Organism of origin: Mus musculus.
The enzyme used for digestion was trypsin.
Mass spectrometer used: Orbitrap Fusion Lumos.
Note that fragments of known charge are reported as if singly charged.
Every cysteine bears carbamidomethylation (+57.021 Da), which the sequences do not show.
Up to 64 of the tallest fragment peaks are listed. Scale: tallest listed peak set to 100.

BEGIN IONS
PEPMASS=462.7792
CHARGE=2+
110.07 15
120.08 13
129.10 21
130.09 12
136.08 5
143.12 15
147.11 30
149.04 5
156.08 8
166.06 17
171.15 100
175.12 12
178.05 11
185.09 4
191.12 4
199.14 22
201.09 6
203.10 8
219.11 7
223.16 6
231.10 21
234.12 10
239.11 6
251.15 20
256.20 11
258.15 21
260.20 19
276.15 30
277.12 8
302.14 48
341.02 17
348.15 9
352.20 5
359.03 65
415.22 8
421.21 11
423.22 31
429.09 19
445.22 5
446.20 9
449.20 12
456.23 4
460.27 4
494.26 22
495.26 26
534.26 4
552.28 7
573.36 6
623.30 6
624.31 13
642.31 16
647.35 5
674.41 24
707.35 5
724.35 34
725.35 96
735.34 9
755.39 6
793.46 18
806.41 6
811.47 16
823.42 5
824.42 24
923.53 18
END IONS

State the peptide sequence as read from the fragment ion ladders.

The precursor sits at m/z 462.7792 with charge 2+, so the neutral mass is 923.544 Da.

y series, read from the C-terminus, beginning at water plus a proton (19.018):
y1 147.11: +128.09 = K
y2 260.20: +113.09 = L/I
y4 460.27: +200.07 = a gap that fits A + E (order open)
y5 573.36: +113.09 = L/I
y6 674.41: +101.05 = T
y7 811.47: +137.06 = H
MH+ minus the last y ion: 113.08 = L/I

b series from the N-terminal end, starting value H+ (1.007):
b2 251.15: +250.14 = a gap that fits H + L/I (order open)
b3 352.20: +101.05 = T

Combined: LHTL[200.07]LK. These steps give only the mass of each gap. I and L are not distinguished.

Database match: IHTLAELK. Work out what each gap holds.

AE weighs 200.080, for the gap of 200.07.
The peptide's calculated mass is 923.544 Da.

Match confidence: 0.99
Ions assigned: immonium H = 110.07 | y1-H2O+ = 129.10 | y1-NH3+ = 130.09 | y1+ = 147.11 | a2+ = 223.16 | b2+ = 251.15 | y2+ = 260.20 | b3+ = 352.20 | y4+ = 460.27 | y5+ = 573.36 | b6-H2O+ = 647.35 | y6+ = 674.41 | y7-H2O+ = 793.46 | y7+ = 811.47